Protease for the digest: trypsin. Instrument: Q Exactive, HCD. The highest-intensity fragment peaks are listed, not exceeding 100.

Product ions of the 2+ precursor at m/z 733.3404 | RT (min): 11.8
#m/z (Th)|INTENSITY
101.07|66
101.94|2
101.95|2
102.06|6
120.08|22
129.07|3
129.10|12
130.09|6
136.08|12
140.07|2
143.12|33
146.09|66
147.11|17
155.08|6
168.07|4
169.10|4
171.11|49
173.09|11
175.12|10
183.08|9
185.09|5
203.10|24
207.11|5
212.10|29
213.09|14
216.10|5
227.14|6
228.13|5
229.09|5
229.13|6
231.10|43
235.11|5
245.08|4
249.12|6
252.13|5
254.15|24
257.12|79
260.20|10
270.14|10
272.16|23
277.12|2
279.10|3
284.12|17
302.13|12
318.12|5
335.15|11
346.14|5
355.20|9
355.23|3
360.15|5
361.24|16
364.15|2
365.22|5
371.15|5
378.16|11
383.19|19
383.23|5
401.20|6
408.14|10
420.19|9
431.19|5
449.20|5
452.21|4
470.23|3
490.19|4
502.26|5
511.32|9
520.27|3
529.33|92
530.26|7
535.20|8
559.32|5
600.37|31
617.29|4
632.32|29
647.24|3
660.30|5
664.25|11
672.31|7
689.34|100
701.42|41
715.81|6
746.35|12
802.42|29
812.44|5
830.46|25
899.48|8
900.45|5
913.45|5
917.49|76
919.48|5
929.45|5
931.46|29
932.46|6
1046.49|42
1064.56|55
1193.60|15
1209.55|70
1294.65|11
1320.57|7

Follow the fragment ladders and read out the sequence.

The precursor, m/z 733.3404 with charge state 2+, has neutral mass 1464.666 Da.

From the C-terminus, the y series, with water plus one proton (19.018) as its origin:
y1 175.12: +156.10 = R
y2 335.15: +160.03 = C(+57.02)
y 632.32: +297.17 = an unassigned stretch
y 689.34: +57.02 = G
y 802.42: +113.08 = L/I
y 931.46: +129.04 = E
y 1046.49: +115.03 = D
y 1209.55: +163.06 = Y
The last y ion falls 256.12 short of MH+, which corresponds to perhaps Q + Q

b series, read from the N-terminus, starting from a proton (1.007):
b1 129.07: +128.06 = A with the terminal +57.02
b2 257.12: +128.05 = Q
b3 420.19: +163.07 = Y
b5 664.25: +244.06 = possibly D + E (order not shown)

Combined: [+57.0215]-AQYDELG[297.17 Da]C[+57.0215]R. These steps give only the mass of each gap. Any L could be I.

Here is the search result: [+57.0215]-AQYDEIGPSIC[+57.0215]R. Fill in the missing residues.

297.17: PSI, 297.169 by calculation
The peptide's calculated mass is 1464.667 Da.

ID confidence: highly likely
Labelled peaks:
- y1+, 175.12
- y2+, 335.15
- y5+, 632.32
- y6+, 689.34
- y7+, 802.42
- y8+, 931.46
- y9+, 1046.49
- y10+, 1209.55
- b1+, 129.07
- b2+, 257.12
- b3+, 420.19
- b5+, 664.25
- y2-NH3+, 318.12
- y6-NH3+, 672.31
- y8-H2O+, 913.45
- y11-H2O++, 660.30
- a1+, 101.07
- a2+, 229.13
- int IGPS, 355.20
- int YDE, 408.14
- immonium E, 102.06
- immonium Y, 136.08